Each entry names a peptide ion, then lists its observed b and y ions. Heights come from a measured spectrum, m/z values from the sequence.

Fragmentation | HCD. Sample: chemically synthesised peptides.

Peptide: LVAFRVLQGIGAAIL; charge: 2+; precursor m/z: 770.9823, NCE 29
132.102(12)[y1] 213.160(28)[b2] 245.186(25)[y2] 284.197(100)[b3] 492.803(2)[b9++] 549.345(1)[b10++] 577.856(7)[b11++] 587.366(2)[b5] 613.374(5)[b12++] 648.893(3)[b13++]
705.435(6)[b14++] 714.440(6)[y14++] 742.446(4)[y8] 799.519(2)[b7] 927.577(4)[b8] 984.599(3)[b9] 1097.683(4)[b10] 1154.704(5)[b11] 1225.742(2)[b12] 1296.779(10)[b13]

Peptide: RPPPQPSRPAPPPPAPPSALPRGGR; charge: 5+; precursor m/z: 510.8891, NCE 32
175.119(1)[y1] 254.161(6)[b2] 288.666(2)[b5++] 289.162(2)[y3] 304.179(1)[y9+++] 336.530(9)[y10+++] 362.205(2)[b10+++] 392.560(1)[y12+++] 394.556(4)[b11+++] 407.238(2)[y8++]
424.911(1)[y13+++] 426.907(1)[b12+++] 455.764(18)[y9++] 458.759(1)[b8++] 459.258(1)[b13+++] 504.291(42)[y10++] 539.809(6)[y11++] 542.316(1)[y5] 542.804(100)[b10++] 576.325(1)[b5]
588.336(27)[y12++] 591.331(6)[b11++] 636.862(9)[y13++] 639.857(2)[b12++] 659.038(2)[y20+++] 772.428(6)[b15++] 910.522(2)[y9]

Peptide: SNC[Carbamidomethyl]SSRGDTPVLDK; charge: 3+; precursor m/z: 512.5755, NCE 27
147.113(5)[y1] 202.082(20)[b2] 262.140(6)[y2] 286.176(13)[y5++] 336.700(2)[y6++] 346.643(1)[b6++] 362.113(5)[b3] 375.224(5)[y3] 474.292(3)[y4] 500.775(2)[y9++]
531.717(1)[b10++] 544.291(16)[y10++] 571.345(18)[y5] 587.807(44)[y11++] 667.822(100)[y12++] 672.393(5)[y6] 724.844(9)[y13++] 787.420(1)[y7] 844.441(2)[y8] 965.374(2)[b9]